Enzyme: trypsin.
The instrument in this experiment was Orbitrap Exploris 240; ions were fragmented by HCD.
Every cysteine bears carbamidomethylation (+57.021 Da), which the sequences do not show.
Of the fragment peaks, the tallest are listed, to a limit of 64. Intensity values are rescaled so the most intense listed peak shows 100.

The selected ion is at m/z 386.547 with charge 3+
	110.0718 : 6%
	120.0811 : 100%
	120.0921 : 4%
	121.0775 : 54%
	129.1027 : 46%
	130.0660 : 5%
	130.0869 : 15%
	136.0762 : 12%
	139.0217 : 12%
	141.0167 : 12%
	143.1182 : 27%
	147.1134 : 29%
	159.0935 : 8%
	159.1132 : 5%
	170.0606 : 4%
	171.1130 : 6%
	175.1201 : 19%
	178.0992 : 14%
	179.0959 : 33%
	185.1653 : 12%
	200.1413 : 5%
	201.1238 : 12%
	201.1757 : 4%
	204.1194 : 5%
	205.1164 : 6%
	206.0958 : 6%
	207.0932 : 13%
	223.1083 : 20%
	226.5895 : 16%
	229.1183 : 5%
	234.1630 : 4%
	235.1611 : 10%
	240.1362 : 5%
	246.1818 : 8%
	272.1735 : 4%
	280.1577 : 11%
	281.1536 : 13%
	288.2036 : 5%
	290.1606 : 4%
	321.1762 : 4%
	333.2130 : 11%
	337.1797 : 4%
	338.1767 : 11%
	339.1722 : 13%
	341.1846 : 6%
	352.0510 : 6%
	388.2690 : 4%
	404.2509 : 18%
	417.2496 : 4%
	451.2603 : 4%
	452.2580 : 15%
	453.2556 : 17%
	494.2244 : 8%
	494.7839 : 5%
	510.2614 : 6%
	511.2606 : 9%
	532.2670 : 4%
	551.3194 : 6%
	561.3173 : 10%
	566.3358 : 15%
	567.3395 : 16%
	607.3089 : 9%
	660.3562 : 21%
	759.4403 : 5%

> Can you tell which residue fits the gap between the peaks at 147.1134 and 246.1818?
Subtraction gives 99.0684, which matches the residue mass of valine (V) (99.0684).

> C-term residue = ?
Lysine (K).

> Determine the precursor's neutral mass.
A neutral mass of 1156.619 Da follows from (m/z − 1.00728) × 3.

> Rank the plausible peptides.
1. SYKDLFASVK: 0.99

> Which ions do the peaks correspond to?
147.1134 → y1 +K
246.1818 → y2 +V
333.2130 → y3 +S
404.2509 → y4 +A
551.3194 → y5 +F
494.2244 → b4
607.3089 → b5 +L
129.1027 → y1-H2O
130.0869 → y1-NH3
223.1083 → a2
120.0811 → imm. F
136.0762 → imm. Y

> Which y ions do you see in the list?
y1, y2, y3, y4 and y5.

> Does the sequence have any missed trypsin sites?
1, after K3.